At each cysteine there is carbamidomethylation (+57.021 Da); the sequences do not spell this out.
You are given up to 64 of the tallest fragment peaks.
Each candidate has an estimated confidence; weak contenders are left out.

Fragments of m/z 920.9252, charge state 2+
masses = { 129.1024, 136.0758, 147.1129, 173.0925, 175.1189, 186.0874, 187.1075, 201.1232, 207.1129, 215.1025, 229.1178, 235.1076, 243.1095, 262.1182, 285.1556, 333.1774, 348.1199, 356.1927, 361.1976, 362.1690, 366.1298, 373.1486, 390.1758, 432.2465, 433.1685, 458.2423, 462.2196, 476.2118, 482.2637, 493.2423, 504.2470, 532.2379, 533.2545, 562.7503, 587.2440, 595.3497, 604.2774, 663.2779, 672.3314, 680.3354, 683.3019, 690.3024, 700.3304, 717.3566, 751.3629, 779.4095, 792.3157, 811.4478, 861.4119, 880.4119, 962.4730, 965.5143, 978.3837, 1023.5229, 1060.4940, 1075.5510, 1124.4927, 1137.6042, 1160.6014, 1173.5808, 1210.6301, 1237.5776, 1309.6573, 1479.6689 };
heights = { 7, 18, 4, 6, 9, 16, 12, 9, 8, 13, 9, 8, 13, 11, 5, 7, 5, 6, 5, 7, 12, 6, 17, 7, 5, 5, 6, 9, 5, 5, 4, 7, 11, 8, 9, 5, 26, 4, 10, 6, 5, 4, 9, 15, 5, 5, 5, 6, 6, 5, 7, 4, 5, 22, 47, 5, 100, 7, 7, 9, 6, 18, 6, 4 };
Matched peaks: 129.1024 [y1-H2O], 147.1129 [y1], 187.1075 [a2], 215.1025 [b2], 243.1095 [int. NQ], 262.1182 [int. FN], 333.1774 [y3], 356.1927 [int. NQL], 362.1690 [b3], 390.1758 [int. FNQ], 462.2196 [y4], 476.2118 [b4], 533.2545 [y5], 562.7503 [y10^2], 587.2440 [b5-NH3], 604.2774 [b5], 663.2779 [int. PM(+15.99)EFAA], 700.3304 [b6-NH3], 717.3566 [b6], 751.3629 [y7], 880.4119 [y8], 1060.4940 [y10-CH4SO], 1124.4927 [y10], 1173.5808 [y11-CH4SO], 1479.6689 [y13]
Peptide matches:
#1 DVFNQLPM(+15.99)EFAAEADK, 0.99
PTMs: oxidation on M8 | Observed mass: 1839.836 Da | Stretches of unproven order: D1-V2, P7-M8, F10-A11, A14-D15

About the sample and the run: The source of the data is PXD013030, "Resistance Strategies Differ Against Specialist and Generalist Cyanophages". Experimental condition: organism: Synechococcus; treatment: cyanophage infection. The proteins had been digested by trypsin. Instrument = Q Exactive; fragmentation = HCD.